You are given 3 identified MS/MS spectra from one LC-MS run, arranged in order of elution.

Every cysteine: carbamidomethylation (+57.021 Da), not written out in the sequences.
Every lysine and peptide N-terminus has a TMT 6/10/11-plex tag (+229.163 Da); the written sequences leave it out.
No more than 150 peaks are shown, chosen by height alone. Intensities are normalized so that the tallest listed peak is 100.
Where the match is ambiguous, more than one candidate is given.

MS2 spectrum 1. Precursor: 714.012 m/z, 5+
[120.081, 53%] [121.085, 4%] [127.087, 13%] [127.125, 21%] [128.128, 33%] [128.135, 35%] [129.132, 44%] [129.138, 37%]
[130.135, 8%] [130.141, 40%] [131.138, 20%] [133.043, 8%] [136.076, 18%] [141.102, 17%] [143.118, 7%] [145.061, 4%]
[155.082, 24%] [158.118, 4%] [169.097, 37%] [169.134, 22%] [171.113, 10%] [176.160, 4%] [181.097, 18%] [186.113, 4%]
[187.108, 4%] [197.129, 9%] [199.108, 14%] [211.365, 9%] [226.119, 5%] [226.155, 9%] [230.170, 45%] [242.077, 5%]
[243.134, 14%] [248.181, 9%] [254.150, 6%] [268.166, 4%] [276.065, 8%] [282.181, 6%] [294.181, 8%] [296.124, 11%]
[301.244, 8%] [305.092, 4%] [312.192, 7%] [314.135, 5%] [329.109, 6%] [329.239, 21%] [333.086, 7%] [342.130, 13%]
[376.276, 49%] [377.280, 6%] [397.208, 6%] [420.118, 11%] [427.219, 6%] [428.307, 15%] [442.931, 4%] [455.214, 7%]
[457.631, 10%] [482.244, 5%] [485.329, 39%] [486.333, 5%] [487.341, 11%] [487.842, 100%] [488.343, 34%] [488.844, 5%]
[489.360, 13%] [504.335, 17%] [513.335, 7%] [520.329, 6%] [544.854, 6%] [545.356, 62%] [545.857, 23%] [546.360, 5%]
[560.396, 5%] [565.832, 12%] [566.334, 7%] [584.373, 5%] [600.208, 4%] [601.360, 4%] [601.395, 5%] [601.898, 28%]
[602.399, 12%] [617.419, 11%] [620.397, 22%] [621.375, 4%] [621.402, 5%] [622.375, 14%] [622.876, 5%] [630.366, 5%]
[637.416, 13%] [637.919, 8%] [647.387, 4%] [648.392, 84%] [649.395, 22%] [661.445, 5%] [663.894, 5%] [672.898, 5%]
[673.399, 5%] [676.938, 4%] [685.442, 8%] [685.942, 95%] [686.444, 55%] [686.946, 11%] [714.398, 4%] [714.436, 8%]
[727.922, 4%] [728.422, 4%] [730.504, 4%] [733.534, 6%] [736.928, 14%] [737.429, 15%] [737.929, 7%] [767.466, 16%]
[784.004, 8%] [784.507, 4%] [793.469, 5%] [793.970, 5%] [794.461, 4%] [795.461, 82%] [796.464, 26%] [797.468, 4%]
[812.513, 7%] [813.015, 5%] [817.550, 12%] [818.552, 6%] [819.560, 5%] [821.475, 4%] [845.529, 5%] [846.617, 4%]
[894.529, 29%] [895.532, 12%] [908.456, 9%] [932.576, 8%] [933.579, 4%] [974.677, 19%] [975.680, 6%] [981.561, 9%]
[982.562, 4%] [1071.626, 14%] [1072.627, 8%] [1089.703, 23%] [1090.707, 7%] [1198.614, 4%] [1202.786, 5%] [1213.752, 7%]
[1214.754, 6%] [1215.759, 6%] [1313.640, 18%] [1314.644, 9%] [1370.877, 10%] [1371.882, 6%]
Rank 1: VVGYFVSGCDPTIM(ox)GIGPVPAIN(deam)GALKK with an M+1 precursor (90%)
Identified fragments: 120.081 Imm-F, 121.085 Imm-F M+1, 127.087 int GP-CO, 127.125 tag reporter, 128.128 tag reporter, 128.135 tag reporter, 129.132 tag reporter, 129.138 tag reporter, 130.135 tag reporter, 130.141 tag reporter, 131.138 tag reporter, 133.043 Imm-C(cam), 136.076 Imm-Y, 141.102 int PA-CO, 143.118 int GI-CO, 145.061 int SG, 155.082 int GP, 169.097 int PA, 169.134 int PV-CO, 171.113 int GI, 181.097 int PT-H2O, 187.108 int VS, 197.129 int PV, 199.108 int PT, 230.170 tag ion, 254.150 int GPV, 268.166 int IGP, 276.065 int CD, 282.181 int PAI, 294.181 int PVP, 296.124 int DPT-H2O, 301.244 a1, 305.092 int SGC, 312.192 int PTI, 314.135 int DPT, 329.239 b1, 333.086 int GCD, 376.276 y1, 377.280 y1 M+1, 397.208 int PAIN(deam), 420.118 int SGCD, 427.219 int DPTI, 428.307 b2, 457.631 y9³⁺, 485.329 b3, 486.333 b3 M+1, 487.842 y5²⁺, 488.343 y5²⁺ M+1, 488.844 y5²⁺ M+2, 545.356 y6²⁺, 545.857 y6²⁺ M+1, 546.360 y6²⁺ M+2, 601.898 y7²⁺, 602.399 y7²⁺ M+1, 620.397 a4, 621.402 a4 M+1, 637.416 y8²⁺, 637.919 y8²⁺ M+1, 648.392 b4, 649.395 b4 M+1, 685.942 y9²⁺, 686.444 y9²⁺ M+1, 686.946 y9²⁺ M+2, 733.534 y2, 767.466 a5, 784.004 y11²⁺, 784.507 y11²⁺ M+1, 795.461 b5, 796.464 b5 M+1, 797.468 b5 M+2, 812.513 y12²⁺, 813.015 y12²⁺ M+1, 846.617 y3, 894.529 b6, 895.532 b6 M+1, 974.677 y5, 975.680 y5 M+1, 981.561 b7, 982.562 b7 M+1, 1089.703 y6, 1090.707 y6 M+1, 1198.614 b9, 1202.786 y7, 1313.640 b10, 1314.644 b10 M+1, 1370.877 y9, 1371.882 y9 M+1

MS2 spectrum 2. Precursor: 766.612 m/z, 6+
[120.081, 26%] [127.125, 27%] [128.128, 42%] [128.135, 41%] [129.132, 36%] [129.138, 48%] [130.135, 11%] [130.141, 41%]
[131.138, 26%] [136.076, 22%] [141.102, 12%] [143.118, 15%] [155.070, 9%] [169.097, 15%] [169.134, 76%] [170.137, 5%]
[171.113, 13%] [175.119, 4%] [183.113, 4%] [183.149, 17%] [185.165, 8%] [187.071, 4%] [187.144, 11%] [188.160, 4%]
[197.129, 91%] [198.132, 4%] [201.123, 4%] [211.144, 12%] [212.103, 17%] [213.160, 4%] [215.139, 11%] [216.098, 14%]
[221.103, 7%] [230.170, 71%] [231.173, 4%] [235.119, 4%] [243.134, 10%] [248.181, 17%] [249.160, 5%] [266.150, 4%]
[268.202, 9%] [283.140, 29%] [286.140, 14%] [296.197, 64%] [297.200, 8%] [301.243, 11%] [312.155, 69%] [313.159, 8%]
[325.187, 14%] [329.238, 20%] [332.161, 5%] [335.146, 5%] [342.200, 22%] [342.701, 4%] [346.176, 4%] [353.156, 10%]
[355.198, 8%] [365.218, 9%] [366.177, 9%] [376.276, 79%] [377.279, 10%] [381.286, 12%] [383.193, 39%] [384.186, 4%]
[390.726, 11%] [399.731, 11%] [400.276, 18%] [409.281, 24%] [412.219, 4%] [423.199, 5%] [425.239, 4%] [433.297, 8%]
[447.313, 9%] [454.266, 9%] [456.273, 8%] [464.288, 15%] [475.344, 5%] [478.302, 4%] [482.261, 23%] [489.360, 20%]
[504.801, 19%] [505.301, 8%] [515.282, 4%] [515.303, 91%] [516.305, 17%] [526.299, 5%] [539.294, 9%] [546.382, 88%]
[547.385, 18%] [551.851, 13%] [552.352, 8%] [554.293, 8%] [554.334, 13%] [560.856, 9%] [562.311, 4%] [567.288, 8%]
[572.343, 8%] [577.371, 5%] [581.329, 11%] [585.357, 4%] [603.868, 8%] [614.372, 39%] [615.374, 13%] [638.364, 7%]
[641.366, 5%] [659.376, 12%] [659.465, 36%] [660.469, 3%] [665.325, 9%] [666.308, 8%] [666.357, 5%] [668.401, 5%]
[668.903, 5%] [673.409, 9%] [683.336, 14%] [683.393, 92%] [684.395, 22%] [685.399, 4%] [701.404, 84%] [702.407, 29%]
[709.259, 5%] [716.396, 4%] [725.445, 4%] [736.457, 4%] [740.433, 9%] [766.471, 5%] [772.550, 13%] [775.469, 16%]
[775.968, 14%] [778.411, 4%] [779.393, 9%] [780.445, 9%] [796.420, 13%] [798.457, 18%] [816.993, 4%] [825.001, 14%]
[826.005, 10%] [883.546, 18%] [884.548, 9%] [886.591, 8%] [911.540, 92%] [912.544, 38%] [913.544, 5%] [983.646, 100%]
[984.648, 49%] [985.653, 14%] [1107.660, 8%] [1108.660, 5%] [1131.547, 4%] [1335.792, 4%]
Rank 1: VADVSPIPVVLYSVPANTGLELPVDAVVTLSQHPNIIGLK with an M+1 precursor (85%); alternatively none of these (15%)
Identified fragments: 127.125 tag reporter, 128.128 tag reporter, 128.135 tag reporter, 129.132 tag reporter, 129.138 tag reporter, 130.135 tag reporter, 130.141 tag reporter, 131.138 tag reporter, 136.076 Imm-Y, 141.102 int PA-CO, 143.118 int GL-CO, 169.097 int PA, 169.134 int PV-CO, 170.137 int PV-CO M+1, 171.113 int GL, 183.113 int VT-H2O, 183.149 int PI-CO, 185.165 int VL-CO, 187.071 int AD, 187.144 int TL-CO, 197.129 int PV, 198.132 int PV M+1, 201.123 int VT, 211.144 int PI, 212.103 int PN, 213.160 int VL, 215.139 int TL, 216.098 int NT, 230.170 tag ion, 231.173 tag ion M+1, 235.119 int HP, 243.134 int LE, 283.140 int PAN, 286.140 int ADV, 296.197 int PVV, 297.200 int PVV M+1, 301.243 a1, 312.155 int PVD, 313.159 int PVD M+1, 325.187 int PNI, 329.238 b1, 335.146 int SQH-H2O, 353.156 int SQH, 355.198 int SVPA, 376.276 y1, 377.279 y1 M+1, 383.193 int PVDA, 384.186 int PANT, 400.276 b2, 409.281 int IPVV, 425.239 int LPVD, 482.261 int PVDAV, 489.360 y2, 515.303 b3, 516.305 b3 M+1, 546.382 y3, 547.385 y3 M+1, 554.293 int PANTGL, 560.856 y8²⁺, 572.343 int PVVLY, 581.329 int PVDAVV, 614.372 b4, 615.374 b4 M+1, 659.376 int PVVLYS, 659.465 y4, 660.469 y4 M+1, 668.401 y10²⁺, 668.903 y10²⁺ M+1, 673.409 a5, 683.393 b5-H2O, 684.395 b5-H2O M+1, 685.399 b5-H2O M+2, 701.404 b5, 702.407 b5 M+1, 772.550 y5, 775.469 y12²⁺, 775.968 y12²⁺ M+1, 780.445 b6-H2O, 798.457 b6, 825.001 y13²⁺, 883.546 a7, 884.548 a7 M+1, 886.591 y6, 911.540 b7, 912.544 b7 M+1, 913.544 b7 M+2, 983.646 y7, 984.648 y7 M+1, 985.653 y7 M+2, 1107.660 b9, 1108.660 b9 M+1, 1335.792 y10

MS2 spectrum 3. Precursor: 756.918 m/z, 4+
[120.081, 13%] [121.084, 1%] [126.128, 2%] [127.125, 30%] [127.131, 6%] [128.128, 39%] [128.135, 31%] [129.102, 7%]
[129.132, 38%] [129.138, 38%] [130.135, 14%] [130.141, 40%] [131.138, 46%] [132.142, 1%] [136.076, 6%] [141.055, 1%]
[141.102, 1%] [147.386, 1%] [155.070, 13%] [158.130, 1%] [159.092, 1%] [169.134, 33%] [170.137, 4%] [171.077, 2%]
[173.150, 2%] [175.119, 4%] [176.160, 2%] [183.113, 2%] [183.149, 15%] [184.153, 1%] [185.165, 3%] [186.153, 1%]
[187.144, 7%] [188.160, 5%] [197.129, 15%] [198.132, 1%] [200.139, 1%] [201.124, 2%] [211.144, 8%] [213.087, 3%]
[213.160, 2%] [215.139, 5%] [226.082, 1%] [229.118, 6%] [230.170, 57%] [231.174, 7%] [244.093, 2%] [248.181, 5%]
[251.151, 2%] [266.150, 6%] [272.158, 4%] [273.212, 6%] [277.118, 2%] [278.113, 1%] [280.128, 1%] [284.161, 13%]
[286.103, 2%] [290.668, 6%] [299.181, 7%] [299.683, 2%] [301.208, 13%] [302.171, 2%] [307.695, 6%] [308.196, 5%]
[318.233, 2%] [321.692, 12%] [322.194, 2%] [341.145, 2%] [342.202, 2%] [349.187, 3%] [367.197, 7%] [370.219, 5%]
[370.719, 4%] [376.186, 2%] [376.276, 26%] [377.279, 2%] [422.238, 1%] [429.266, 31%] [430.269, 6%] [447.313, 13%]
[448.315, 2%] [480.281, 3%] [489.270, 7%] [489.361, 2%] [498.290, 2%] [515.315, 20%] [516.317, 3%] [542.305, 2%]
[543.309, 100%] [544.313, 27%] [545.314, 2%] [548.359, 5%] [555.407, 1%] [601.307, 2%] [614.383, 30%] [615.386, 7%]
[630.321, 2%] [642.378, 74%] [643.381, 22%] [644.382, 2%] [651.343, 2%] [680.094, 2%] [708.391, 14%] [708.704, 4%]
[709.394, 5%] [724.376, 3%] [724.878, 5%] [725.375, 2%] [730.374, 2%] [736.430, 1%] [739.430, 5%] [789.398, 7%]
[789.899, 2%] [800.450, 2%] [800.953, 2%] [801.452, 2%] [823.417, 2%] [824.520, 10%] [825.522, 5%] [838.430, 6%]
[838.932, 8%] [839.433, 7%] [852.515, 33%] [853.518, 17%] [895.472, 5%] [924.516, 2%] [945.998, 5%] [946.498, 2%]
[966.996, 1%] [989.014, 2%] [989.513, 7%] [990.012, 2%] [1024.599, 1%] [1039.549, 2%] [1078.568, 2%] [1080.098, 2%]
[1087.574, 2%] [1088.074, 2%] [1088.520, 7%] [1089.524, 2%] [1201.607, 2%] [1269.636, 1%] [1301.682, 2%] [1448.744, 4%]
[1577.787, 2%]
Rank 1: AQNVPLPVSTLVEFVIAATDCTAK with a sodium ion in place of a proton (+21.982 Da) (unlocalised) (90%)
Identified fragments: 120.081 Imm-F, 121.084 Imm-F M+1, 126.128 tag reporter, 127.125 tag reporter, 127.131 tag reporter, 128.128 tag reporter, 128.135 tag reporter, 129.132 tag reporter, 129.138 tag reporter, 130.135 tag reporter, 130.141 tag reporter, 131.138 tag reporter, 132.142 tag reporter M+1, 169.134 int VP-CO, 170.137 int VP-CO M+1, 183.149 int PL-CO, 184.153 int PL-CO M+1, 185.165 int LV-CO, 187.144 int TL-CO, 197.129 int VP, 198.132 int VP M+1, 201.124 int VE-CO, 211.144 int PL, 213.160 int LV, 215.139 int TL, 229.118 int VE, 230.170 tag ion, 231.174 tag ion M+1, 266.150 int PVS-H2O, 273.212 a1, 277.118 int EF, 284.161 int PVS, 301.208 b1, 302.171 int STL, 308.196 int PLP, 342.202 int LVE, 376.186 int VEF, 376.276 y1, 377.279 y1 M+1, 429.266 b2, 430.269 b2 M+1, 447.313 y2, 448.315 y2 M+1, 489.270 int LVEF, 498.290 int PVSTL, 515.315 a3, 516.317 a3 M+1, 543.309 b3, 544.313 b3 M+1, 545.314 b3 M+2, 548.359 y3, 601.307 y9²⁺, 614.383 a4, 615.386 a4 M+1, 642.378 b4, 643.381 b4 M+1, 644.382 b4 M+2, 708.391 y4, 709.394 y4 M+1, 724.376 y11²⁺, 739.430 b5, 824.520 a6, 825.522 a6 M+1, 838.430 y13²⁺, 838.932 y13²⁺ M+1, 839.433 y13²⁺ M+2, 852.515 b6, 853.518 b6 M+1, 989.014 y16²⁺, 1078.568 y18-NH3²⁺, 1088.520 y8, 1089.524 y8 M+1, 1201.607 y9

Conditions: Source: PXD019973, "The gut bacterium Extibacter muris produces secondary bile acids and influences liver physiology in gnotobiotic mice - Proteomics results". The sample comes from Mus musculus. Conditions of this sample: material: liver. Proteins were digested with trypsin. Instrument of acquisition: Q Exactive HF.